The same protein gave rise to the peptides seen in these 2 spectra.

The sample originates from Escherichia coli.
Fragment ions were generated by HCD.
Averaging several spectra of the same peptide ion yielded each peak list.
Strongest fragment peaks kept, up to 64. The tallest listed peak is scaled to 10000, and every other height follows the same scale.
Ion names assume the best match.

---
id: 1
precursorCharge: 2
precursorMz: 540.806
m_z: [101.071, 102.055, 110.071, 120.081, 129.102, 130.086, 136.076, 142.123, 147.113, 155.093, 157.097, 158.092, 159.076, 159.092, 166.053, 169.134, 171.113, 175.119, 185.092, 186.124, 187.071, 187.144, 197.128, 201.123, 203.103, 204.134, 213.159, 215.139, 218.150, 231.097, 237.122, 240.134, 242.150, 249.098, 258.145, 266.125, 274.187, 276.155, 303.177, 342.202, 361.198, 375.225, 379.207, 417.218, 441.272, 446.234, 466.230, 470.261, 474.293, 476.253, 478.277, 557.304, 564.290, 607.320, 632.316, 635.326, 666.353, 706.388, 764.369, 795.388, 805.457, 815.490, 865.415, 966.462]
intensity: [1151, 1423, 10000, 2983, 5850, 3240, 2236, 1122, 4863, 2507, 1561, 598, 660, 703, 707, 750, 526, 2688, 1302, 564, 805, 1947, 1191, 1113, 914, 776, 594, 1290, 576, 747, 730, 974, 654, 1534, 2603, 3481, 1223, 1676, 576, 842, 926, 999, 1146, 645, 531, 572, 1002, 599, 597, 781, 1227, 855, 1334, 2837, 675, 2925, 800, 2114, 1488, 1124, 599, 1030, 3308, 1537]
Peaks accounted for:
H immonium	110.07
y1-H2O	129.10
y1	147.11
b2	266.13
y1-NH3	130.09
b5	607.32
y2-H2O	258.15
b6	706.39
y2	276.16
b2-NH3	249.10
E immonium	102.06
b4	478.28
Q immonium	101.07
b3	379.21
y7	815.49
y3	375.23
b3-H2O	361.20
internal LVE	342.20
internal QLVE	470.26
b7	805.46
y4	474.29
internal LVEV	441.27
Putative IDs: {"HQLVEVVEK": "confident"}

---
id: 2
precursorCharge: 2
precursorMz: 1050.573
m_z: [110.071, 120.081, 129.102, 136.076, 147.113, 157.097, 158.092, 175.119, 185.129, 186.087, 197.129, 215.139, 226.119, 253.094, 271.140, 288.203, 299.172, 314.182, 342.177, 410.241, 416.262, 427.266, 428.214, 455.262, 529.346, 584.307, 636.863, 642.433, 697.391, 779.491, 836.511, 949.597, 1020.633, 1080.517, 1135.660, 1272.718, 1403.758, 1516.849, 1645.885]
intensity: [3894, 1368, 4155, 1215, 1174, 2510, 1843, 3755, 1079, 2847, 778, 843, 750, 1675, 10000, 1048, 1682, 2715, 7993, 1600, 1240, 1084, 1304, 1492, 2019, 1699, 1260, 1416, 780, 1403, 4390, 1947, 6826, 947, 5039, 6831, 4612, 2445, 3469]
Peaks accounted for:
b3	271.14
b4	342.18
y11	1272.72
y9	1020.63
y10	1135.66
y12	1403.76
y7	836.51
a2	129.10
H immonium	110.07
y1	175.12
y14	1645.89
internal NA	186.09
a4	314.18
b2	157.10
y13	1516.85
y4	529.35
y8	949.60
y1-NH3	158.09
b6	584.31
internal NAI	299.17
internal HD	253.09
b5	455.26
y5	642.43
y6	779.49
internal NAIE	428.21
y11 2+	636.86
y3	416.26
a5	427.27
internal AI	185.13
y2	288.20
b10	1080.52
b7	697.39
Putative IDs: {"GVNAIELMHDAIGHILQLR": "confident"}

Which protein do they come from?
Acetylornithine deacetylase (argE, P23908).

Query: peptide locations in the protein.
GVNAIELMHDAIGHILQLR (202-220), HQLVEVVEK (311-319).

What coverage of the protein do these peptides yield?
7% (28 of 383 residues).